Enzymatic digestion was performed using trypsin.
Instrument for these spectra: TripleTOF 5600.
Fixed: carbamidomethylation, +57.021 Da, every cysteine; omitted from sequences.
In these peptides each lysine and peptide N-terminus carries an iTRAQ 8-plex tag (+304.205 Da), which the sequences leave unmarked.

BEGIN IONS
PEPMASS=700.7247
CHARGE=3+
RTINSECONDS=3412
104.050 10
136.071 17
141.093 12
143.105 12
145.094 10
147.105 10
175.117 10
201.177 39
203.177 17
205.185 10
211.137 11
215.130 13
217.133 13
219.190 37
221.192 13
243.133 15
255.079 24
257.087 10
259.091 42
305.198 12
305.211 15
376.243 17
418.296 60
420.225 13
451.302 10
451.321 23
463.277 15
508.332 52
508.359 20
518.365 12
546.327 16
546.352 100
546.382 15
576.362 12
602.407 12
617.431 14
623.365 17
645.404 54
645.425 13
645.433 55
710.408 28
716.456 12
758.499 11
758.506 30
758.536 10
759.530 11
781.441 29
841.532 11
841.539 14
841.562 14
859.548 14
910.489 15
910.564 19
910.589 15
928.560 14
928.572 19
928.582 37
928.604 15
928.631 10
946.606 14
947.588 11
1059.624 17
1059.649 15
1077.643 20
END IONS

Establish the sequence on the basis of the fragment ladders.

The precursor, m/z 700.7247 with charge state 3+, has neutral mass 2099.152 Da.

y series, C-terminal residue first, counted from water plus a proton (19.018):
y1 451.321: +432.303 = K(+304.21)
y2 508.332: +57.011 = G
y3 623.365: +115.033 = D
y4 710.408: +87.043 = S
y5 781.441: +71.033 = A
y6 910.489: +129.048 = E
Subtract the last y ion from the whole peptide (MH+): 1189.67 = a gap, not read here

b ladder (N-terminus first), start = proton (1.007):
b1 418.296: +417.289 = L/I with the terminal +304.21
b2 546.352: +128.056 = Q
b3 645.425: +99.073 = V
b4 758.506: +113.081 = L/I
b5 859.548: +101.042 = T

From b 859.548, y 910.489 and the neutral mass: 331.13 = a gap, not read here

Reading, N- to C-terminus: LQVLT[331.13]EASDGK (unresolved stretches are given as masses). L stands for leucine or isoleucine, which have the same mass.

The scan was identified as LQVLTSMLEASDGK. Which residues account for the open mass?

331.13 Da is SML, whose residues add up to 331.157.
Calculated mass 2099.176 Da; observed 2099.152 Da.

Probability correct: 99%
Interpreted peaks:
imm. M 104.05
cleaved tag 305.21
b1 418.30
y1 451.32
y2 508.33
a2 518.37
b2 546.35
a3 617.43
y3 623.37
b3 645.43
y4 710.41
b4 758.51
y5 781.44
b5-H2O 841.54
b5 859.55
y6 910.49
b6-H2O 928.57
b6 946.61
b7-H2O 1059.62
b7 1077.64